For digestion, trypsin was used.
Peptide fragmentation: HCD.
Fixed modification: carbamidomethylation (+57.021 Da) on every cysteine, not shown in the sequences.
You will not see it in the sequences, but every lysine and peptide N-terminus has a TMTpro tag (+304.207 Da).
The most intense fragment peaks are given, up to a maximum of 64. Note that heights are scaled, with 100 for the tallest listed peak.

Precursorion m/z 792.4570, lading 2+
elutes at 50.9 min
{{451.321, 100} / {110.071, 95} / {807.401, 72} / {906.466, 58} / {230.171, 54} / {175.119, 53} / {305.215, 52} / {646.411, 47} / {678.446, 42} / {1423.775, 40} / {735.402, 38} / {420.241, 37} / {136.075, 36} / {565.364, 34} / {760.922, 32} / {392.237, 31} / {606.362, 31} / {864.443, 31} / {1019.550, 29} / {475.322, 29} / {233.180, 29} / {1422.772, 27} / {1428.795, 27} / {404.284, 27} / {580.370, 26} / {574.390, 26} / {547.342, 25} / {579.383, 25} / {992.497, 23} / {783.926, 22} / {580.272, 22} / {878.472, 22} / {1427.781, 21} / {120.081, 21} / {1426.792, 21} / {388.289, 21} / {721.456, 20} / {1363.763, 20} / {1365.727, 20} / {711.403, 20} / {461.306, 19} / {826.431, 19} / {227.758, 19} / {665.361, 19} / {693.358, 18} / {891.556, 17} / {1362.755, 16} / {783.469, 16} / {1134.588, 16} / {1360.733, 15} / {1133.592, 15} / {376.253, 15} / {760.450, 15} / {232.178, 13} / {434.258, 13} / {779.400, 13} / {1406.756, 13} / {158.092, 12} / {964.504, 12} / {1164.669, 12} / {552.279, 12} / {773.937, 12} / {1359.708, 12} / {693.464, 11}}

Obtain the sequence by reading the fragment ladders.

The 2+ precursor at m/z 792.4570 corresponds to a neutral mass of 1582.899 Da.

y series, read from the C-terminus, starting from water plus a proton (19.018):
y1 451.321: +432.303 = K(+304.21)
y2 565.364: +114.043 = N
y3 678.446: +113.082 = L/I
y5 891.556: +213.110 = tentatively G + R, or N + V, order unknown
y7 1164.669: +273.113 = tentatively C(+57.02) + L/I, or S + W, order unknown
Interval from the last y ion to the full peptide (MH+): 419.24 = D with the terminal +304.21

b series from the N-terminal end, starting value H+ (1.007):
b1 420.241: +419.234 = D with the terminal +304.21
b2 580.272: +160.031 = C(+57.02)
b3 693.358: +113.086 = L/I
b4 807.401: +114.043 = N
b5 906.466: +99.065 = V
b6 1019.550: +113.084 = L/I
b7 1133.592: +114.042 = N
Delta (MH+ - H2O - last b): 432.30 = K(+304.21)

Result: DCLNVLNK, 1582.900 Da (calculated). Caveat: nothing in these steps tells L from I.

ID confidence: 99%
Fragment matches: 305.215 (intact tag), 420.241 (b1), 451.321 (y1), 552.279 (a2), 565.364 (y2), 580.272 (b2), 665.361 (a3), 678.446 (y3), 693.358 (b3), 779.400 (a4), 807.401 (b4), 878.472 (a5), 891.556 (y5), 906.466 (b5), 1019.550 (b6), 1133.592 (b7), 1134.588 (b7 isotope), 1164.669 (y7)